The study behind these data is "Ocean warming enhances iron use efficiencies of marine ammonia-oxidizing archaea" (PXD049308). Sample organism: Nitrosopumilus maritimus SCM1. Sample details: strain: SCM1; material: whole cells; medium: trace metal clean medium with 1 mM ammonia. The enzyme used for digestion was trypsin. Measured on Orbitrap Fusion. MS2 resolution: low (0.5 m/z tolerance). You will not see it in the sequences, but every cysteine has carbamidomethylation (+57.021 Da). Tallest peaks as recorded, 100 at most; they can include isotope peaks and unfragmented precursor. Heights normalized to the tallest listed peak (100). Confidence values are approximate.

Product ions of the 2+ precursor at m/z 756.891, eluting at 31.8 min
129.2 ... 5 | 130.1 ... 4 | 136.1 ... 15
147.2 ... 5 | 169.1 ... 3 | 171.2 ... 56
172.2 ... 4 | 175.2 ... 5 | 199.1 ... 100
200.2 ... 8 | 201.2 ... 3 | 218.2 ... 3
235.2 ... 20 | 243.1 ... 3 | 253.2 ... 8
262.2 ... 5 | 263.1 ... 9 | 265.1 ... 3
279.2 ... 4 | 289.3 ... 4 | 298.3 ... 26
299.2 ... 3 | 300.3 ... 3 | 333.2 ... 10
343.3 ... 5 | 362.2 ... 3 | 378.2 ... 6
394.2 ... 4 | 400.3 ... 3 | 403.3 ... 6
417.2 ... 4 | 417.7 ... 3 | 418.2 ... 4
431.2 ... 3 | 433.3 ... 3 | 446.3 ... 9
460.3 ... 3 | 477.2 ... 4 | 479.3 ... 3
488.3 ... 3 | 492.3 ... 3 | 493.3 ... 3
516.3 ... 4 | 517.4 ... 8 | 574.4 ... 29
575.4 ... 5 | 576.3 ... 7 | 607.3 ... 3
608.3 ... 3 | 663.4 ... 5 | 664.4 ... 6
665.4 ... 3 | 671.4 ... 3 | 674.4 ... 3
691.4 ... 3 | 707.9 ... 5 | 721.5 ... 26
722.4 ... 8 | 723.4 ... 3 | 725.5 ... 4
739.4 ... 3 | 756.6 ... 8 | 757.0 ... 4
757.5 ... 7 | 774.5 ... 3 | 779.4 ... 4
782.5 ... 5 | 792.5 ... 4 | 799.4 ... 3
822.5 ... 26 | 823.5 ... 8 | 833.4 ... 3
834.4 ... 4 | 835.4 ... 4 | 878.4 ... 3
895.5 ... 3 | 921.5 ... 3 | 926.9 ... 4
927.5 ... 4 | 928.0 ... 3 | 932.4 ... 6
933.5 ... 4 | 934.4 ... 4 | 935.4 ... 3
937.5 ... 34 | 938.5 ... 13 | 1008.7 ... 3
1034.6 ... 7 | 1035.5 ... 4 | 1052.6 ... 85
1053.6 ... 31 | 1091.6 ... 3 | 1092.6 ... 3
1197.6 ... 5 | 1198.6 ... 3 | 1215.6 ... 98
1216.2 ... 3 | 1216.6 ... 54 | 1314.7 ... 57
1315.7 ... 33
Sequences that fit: {"VVVYDDTFGALASR": "almost certain, 99%"}
Calculated monoisotopic mass: 1511.7620 Da
Explained intensity: 68%
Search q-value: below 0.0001
Organism: Nitrosopumilus maritimus
Neutral mass: 1511.767 Da
Stretches of unproven order: none
Peak assignments: y1+ +R = 175.2; y2+ +S = 262.2; y3+ +A = 333.2; y4+ +L = 446.3; y5+ +A = 517.4; y6+ +G = 574.4; y7+ +F = 721.5; y8+ +T = 822.5; y9+ +D = 937.5; y10+ +D = 1052.6; y11+ +Y = 1215.6; y12+ +V = 1314.7; b2+ +VV = 199.1; b3+ +V = 298.3; b5+ +YD = 576.3; b6+ +D = 691.4; b7+ +T = 792.5; y10-H2O+ = 1034.6; y11-H2O+ = 1197.6; b7-H2O+ = 774.5; b8-H2O+ = 921.5; a2+ = 171.2; a4+ = 433.3; a6+ = 663.4; Y immonium = 136.1; y6+ isotope = 575.4; y7+ isotope = 722.4; y8+ isotope = 823.5; y9+ isotope = 938.5; y10+ isotope = 1053.6; y12+ isotope = 1315.7